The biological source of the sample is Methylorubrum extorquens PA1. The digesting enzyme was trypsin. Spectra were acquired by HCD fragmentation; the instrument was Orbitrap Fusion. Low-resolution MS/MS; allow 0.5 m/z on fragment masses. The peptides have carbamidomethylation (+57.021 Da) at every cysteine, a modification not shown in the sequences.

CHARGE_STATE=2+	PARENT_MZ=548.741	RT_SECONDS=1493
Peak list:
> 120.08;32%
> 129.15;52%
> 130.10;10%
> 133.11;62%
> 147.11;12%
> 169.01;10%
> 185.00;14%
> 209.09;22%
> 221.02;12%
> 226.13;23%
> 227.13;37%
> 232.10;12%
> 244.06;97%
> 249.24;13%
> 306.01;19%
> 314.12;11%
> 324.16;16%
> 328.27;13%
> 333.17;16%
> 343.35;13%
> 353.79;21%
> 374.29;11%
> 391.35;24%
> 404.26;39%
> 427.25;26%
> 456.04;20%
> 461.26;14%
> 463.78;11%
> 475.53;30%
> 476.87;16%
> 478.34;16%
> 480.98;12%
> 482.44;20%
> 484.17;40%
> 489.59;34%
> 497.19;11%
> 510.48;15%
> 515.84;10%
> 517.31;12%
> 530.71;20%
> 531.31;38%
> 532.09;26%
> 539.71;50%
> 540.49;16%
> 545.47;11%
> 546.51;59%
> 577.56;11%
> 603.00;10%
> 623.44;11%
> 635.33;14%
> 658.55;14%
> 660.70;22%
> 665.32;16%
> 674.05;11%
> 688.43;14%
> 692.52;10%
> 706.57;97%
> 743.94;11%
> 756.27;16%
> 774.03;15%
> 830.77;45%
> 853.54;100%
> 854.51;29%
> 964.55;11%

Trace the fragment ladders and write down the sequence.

A neutral mass of 1095.467 Da follows from the precursor at m/z 548.741 with charge 2+.

y ladder as read from the C-terminus, with water plus a proton (19.018) as the base:
y1 147.11: +128.09 = K/Q
y ion 333.17: +186.06 = tentatively W, or A + D, or E + G, or S + V, order unknown
y ion 404.26: +71.09 = A
y ion 475.53: +71.27 = A
y ion 546.51: +70.98 = A
y ion 706.57: +160.06 = C(+57.02)
y ion 853.54: +146.97 = F
Subtract the last y ion from the whole peptide (MH+): 242.93 = tentatively D + K/Q, or E + N, or G + W, or R + S, order unknown

Beginning at a proton (1.007), read the b ions from the N-terminus:
b2 244.06: +243.05 = tentatively D + K/Q, or E + N, or G + W, or R + S, order unknown
b3 391.35: +147.29 = F

From these steps alone: [243.05 Da]FCAAA[186.06 Da](K/Q).

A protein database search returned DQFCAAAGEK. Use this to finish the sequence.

- DQ: calculated 243.086, observed 243.05
- GE: calculated 186.064, observed 186.06
Calculated mass 1095.466 Da; observed 1095.467 Da.

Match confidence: confident, 99%
Peak assignments: {"F immonium": 120.08, "y1-H2O": 129.15, "y1": 147.11, "b2-H2O": 226.13, "b2-NH3": 227.13, "b2": 244.06, "y3": 333.17, "y7++": 353.79, "b3-NH3": 374.29, "b3": 391.35, "y4": 404.26, "y5": 475.53, "precursor-H2O++": 539.71, "y6": 546.51, "y7-H2O": 688.43, "y7": 706.57, "y8": 853.54, "y8 isotope": 854.51, "y9-NH3": 964.55}